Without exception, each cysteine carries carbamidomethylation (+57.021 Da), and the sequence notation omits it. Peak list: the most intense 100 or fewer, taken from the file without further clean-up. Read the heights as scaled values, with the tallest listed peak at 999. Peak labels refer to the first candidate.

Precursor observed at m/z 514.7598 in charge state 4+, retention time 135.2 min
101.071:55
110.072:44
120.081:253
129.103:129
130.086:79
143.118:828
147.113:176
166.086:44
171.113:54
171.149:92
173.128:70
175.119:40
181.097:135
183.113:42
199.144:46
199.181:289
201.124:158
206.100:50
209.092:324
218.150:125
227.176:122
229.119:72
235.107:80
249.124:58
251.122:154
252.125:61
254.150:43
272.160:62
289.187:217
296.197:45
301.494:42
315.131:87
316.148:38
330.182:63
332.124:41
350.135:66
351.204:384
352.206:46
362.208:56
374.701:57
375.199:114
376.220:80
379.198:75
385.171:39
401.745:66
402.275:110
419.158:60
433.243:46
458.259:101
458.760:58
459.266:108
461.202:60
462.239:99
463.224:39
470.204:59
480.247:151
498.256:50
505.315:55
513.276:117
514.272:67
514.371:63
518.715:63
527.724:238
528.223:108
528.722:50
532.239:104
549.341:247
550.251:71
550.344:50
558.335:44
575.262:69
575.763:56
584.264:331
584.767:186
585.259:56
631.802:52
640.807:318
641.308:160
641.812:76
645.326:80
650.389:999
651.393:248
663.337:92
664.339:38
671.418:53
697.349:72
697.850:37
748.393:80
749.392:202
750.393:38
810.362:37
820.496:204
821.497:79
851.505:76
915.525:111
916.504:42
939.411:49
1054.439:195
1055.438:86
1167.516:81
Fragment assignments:
- 147.113: y(1)
- 376.220: y(3)
- 810.362: y(6)
- 939.411: y(7)
- 470.204: y(7)^2
- 1054.439: y(8)
- 527.724: y(8)^2
- 1167.516: y(9)
- 584.264: y(9)^2
- 640.807: y(10)^2
- 697.349: y(11)^2
- 201.124: b(2)
- 316.148: b(3)
- 463.224: b(4)
- 550.251: b(5)
- 663.337: b(6)
- 129.103: y(1)-18
- 130.086: y(1)-17
- 461.202: y(7)-18^2
- 518.715: y(8)-18^2
- 575.262: y(9)-18^2
- 631.802: y(10)-18^2
- 183.113: b(2)-18
- 532.239: b(5)-18
- 645.326: b(6)-18
- 173.128: a(2)
- 332.124: SDF-18 internal
- 350.135: SDF internal
- 101.071: imm Q
- 110.072: imm H
- 120.081: imm F
- 528.223: y(8)^2 iso1
- 528.722: y(8)^2 iso2
- 575.763: y(9)-18^2 iso1
- 584.767: y(9)^2 iso1
- 641.308: y(10)^2 iso1
- 641.812: y(10)^2 iso2
- 664.339: b(6) iso1
- 697.850: y(11)^2 iso1
- 1055.438: y(8) iso1
Leading candidate: LSDFSLIIIDECHHTQK
Estimated confidence: secure
Formula: C90H142N24O29S
Theoretical neutral mass: 2055.0095 Da
Precursor error: +0.3 ppm
Share of listed intensity explained: 35%
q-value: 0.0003
Observed mass: 2055.010 Da
Stretches of unproven order: L1-S2, C12-H14, T15-Q16

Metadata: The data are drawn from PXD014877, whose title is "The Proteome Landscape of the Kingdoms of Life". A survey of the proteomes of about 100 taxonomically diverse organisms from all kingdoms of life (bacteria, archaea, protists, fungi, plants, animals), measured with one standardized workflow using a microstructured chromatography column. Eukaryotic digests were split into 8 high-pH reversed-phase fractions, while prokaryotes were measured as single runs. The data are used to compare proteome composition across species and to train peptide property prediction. Experimental condition: organism: Gallus gallus; fraction: high-pH fraction 7. Protease: trypsin. Measured on Q Exactive (HCD).